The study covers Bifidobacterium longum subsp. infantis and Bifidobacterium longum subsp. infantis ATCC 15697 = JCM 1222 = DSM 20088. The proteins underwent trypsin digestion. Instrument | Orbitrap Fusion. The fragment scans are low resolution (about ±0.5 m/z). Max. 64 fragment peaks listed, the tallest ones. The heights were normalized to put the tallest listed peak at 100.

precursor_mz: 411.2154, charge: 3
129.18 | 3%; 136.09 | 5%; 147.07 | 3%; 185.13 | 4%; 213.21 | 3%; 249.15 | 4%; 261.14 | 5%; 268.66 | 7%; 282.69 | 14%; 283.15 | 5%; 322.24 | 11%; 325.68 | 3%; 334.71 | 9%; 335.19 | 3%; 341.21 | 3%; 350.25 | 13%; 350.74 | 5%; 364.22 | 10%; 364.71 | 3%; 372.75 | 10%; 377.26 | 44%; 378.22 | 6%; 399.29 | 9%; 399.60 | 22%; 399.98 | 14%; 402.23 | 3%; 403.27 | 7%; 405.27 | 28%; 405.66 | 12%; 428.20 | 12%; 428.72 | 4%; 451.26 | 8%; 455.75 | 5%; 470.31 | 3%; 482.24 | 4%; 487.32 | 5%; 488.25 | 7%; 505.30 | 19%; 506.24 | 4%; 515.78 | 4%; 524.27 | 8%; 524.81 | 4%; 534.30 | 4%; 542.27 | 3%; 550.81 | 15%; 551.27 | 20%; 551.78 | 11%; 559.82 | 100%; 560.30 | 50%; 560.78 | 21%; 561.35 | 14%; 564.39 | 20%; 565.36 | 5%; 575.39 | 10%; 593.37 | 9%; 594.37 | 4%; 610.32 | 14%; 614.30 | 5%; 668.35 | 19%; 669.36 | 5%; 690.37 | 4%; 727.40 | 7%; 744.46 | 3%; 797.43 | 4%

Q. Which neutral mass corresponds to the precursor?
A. First m/z − 1.00728, then × 3: 1230.624 Da.

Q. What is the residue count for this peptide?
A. Its length is 10 residues.

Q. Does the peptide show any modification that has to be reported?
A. None.

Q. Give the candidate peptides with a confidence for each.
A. IAHIEYQTEK
P(correct): 0.99

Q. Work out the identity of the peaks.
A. 559.82 -> y9++, 377.26 -> y3, 405.27 -> p-H2O+++, 399.60 -> y6++, 564.39 -> b5, 505.30 -> y4, 668.35 -> y5, 550.81 -> y9-H2O++, 282.69 -> b5++, 350.25 -> y8+++, 428.20 -> b7++, 322.24 -> b3, 364.22 -> b6++, 334.71 -> y5++, 524.27 -> y8++, 727.40 -> b6, 488.25 -> y4-NH3, 378.22 -> y3 13C, 136.09 -> immonium Y, 487.32 -> y4-H2O, 565.36 -> b5 13C, 669.36 -> y5 13C, 455.75 -> y7++, 506.24 -> y4 13C, 185.13 -> b2, 797.43 -> y6, 147.07 -> y1, 129.18 -> y1-H2O

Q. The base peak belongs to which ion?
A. For m/z 559.82, the assignment is y9++: the last 9 residues (AHIEYQTEK), charge 2+.